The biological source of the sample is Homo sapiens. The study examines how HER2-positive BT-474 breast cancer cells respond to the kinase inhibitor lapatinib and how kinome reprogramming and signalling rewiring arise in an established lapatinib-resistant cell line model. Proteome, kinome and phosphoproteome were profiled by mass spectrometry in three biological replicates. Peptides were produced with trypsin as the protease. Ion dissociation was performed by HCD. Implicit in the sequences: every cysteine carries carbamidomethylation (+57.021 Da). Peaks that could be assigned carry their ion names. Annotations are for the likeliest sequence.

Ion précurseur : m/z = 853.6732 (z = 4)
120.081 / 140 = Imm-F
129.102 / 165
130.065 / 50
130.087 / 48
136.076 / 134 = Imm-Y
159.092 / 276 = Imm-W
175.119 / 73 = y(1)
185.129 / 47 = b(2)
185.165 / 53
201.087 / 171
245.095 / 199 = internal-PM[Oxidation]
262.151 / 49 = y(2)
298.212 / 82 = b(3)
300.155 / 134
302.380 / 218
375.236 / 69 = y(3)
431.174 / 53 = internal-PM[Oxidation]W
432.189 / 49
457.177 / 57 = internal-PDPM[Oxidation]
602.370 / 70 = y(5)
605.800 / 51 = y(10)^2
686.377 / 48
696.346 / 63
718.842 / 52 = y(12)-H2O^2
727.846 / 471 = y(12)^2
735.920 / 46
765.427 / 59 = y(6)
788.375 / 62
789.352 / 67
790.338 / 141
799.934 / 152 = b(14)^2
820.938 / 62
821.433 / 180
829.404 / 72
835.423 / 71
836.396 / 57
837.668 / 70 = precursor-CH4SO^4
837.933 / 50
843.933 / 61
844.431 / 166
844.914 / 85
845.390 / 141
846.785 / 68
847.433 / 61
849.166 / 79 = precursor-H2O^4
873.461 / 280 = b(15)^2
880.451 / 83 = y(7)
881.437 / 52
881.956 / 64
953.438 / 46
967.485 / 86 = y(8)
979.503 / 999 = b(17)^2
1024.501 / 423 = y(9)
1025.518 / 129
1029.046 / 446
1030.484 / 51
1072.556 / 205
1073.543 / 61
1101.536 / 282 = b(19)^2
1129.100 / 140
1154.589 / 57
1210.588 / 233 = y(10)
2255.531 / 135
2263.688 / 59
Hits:
#1 IALVKNDRPVEFSEFPDPM[Oxidation]WGSDYVQLSR (confidence 99%)
Modified residues: oxidation on M19 | Monoisotopic mass: 3410.6605 Da | Precursor mass error: +0.9 ppm | Backbone bonds with an ion: 14 of 28 | Protein match: Mitogen-activated protein kinase kinase kinase 4 (MAP3K4, Q9Y6R4)